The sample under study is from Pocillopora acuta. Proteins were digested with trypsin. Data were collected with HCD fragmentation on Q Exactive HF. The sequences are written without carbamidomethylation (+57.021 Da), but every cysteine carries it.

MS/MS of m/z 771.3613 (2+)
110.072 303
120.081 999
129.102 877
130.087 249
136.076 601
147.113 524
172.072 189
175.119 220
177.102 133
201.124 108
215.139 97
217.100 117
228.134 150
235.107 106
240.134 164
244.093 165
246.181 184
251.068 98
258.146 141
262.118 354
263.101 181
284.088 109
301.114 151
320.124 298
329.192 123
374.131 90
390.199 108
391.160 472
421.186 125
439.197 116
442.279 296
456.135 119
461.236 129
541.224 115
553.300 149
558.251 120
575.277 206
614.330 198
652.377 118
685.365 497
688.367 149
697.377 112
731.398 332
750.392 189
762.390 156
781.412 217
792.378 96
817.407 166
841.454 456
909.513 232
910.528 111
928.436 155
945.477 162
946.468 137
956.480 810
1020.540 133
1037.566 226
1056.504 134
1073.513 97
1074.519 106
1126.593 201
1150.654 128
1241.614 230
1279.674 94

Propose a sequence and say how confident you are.
NGEDGIDGVAGDIGPR [firm, 99%]

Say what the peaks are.
175.119 -> y1+; 329.192 -> y3+; 442.279 -> y4+; 614.330 -> y6+; 685.365 -> y7+; 841.454 -> y9+; 956.480 -> y10+; 1126.593 -> y12+; 1241.614 -> y13+; 172.072 -> b2+; 301.114 -> b3+; 284.088 -> b3-NH3+; 456.135 -> b5-NH3+; 228.134 -> int(GVA); 244.093 -> int(AGD)
Probable second peptide in the scan: FNEIQKEVSGYVK, charge 2, m/z 770.90; its peaks: 147.113 -> y1+; 246.181 -> y2+; 262.118 -> b2+; 391.160 -> b3+; 553.300 -> y5+; 781.412 -> y7+; 1037.566 -> y9+; 1150.654 -> y10+